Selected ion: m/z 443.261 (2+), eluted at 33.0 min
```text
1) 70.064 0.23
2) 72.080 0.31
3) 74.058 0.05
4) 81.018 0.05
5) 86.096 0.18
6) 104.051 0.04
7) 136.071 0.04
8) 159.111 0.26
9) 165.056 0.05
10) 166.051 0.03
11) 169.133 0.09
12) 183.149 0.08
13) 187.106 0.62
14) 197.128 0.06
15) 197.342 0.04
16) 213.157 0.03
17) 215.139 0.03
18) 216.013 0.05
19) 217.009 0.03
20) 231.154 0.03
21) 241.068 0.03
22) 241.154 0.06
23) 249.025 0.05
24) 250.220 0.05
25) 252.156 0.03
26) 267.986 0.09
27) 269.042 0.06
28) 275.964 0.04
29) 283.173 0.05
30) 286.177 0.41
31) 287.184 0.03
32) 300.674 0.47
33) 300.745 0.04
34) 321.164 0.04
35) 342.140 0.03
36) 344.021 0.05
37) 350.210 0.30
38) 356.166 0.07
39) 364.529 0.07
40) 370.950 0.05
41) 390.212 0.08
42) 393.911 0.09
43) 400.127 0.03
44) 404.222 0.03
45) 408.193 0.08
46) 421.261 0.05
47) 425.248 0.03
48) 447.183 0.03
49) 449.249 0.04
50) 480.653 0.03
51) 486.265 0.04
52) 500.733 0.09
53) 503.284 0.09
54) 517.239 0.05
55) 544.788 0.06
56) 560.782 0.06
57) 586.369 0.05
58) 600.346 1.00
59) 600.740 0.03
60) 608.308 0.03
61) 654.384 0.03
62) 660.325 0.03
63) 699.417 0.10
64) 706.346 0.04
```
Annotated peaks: 70.064 [imm. P], 72.080 [imm. V], 86.096 [imm. L/I], 159.111 [a(2)], 169.133 [VP-CO internal], 187.106 [b(2)], 197.128 [VP internal], 286.177 [b(3)], 300.674 [y(6) 2+], 350.210 [y(7) 2+], 390.212 [y(4)], 486.265 [y(5)-NH3], 503.284 [y(5)], 600.346 [y(6)], 654.384 [b(7)], 699.417 [y(7)]
Best candidate: SVVPIASGR
Chance of being right: 0.95
Modifications: none
Calculated monoisotopic mass: 884.5080 Da
From protein: Aspartic proteinase nepenthesin-1 (L484_023982, W9R8P6)
Neutral mass: 884.507 Da
Order not fixed by the main ion series: S1-V2, A6-S7, G8-R9

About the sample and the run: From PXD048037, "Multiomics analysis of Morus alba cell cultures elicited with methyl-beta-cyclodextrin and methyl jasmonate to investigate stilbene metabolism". The sample material stems from Morus alba. Sample details: material: suspension culture cells; extract: total protein, phenol extraction, tryptic digest. Enzyme used for proteolysis: trypsin. Instrument: 6550 iFunnel Q-TOF LC/MS, CID.